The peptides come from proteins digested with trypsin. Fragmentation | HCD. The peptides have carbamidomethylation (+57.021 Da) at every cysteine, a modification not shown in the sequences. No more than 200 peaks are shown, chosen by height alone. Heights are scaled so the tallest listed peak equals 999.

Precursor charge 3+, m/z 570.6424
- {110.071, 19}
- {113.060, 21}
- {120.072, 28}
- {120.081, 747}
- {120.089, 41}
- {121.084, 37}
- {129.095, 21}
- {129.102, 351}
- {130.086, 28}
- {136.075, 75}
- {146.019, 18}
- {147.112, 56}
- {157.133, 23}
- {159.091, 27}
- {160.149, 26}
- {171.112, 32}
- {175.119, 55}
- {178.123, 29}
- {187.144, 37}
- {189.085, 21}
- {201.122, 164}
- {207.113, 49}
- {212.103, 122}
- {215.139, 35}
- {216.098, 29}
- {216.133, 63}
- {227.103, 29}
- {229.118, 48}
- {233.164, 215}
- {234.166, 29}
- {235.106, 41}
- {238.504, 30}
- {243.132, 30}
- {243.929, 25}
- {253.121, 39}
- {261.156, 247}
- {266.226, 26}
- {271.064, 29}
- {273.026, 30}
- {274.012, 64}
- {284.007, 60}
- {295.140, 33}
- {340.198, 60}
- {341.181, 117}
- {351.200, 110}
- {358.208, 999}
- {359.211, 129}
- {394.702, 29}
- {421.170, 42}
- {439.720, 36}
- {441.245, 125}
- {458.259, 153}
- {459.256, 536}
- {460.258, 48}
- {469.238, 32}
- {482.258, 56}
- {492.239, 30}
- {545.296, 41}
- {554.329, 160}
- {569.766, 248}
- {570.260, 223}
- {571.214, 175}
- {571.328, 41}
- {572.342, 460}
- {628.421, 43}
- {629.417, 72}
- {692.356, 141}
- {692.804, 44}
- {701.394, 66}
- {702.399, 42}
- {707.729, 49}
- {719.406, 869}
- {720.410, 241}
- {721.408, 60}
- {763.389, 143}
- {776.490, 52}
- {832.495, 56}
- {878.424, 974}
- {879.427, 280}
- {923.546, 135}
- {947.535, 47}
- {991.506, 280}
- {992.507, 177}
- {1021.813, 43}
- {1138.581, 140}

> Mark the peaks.
imm F (120.081); imm F iso1 (121.084); y(1)-H2O (129.102); y(1)-NH3 (130.086); y(1) (147.112); LT-CO internal (187.144); DI-CO internal (201.122); SF-CO internal (207.113); PN internal (212.103); LT internal (215.139); b(2) (216.133); DI internal (229.118); SF internal (235.106); LE internal (243.132); y(2) (261.156); y(3)-H2O (340.198); y(3)-NH3 (341.181); y(6)-H2O(2+) (351.200); y(3) (358.208); y(3) iso1 (359.211); SFAD internal (421.170); b(8)(2+) (439.720); y(4)-H2O (441.245); b(4) (458.259); y(4) (459.256); y(4) iso1 (460.258); b(5) (545.296); y(5)-H2O (554.329); y(5) (572.342); b(6) (692.356); y(6)-H2O (701.394); y(6)-H2O iso1 (702.399); y(6) (719.406); y(6) iso1 (720.410); y(6) iso2 (721.408); b(7) (763.389); y(7) (832.495); b(8) (878.424); b(8) iso1 (879.427); y(8) (947.535); b(9) (991.506); b(9) iso1 (992.507); b(10) (1138.581)

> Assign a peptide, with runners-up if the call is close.
SKLESFADIFLTPNK 99%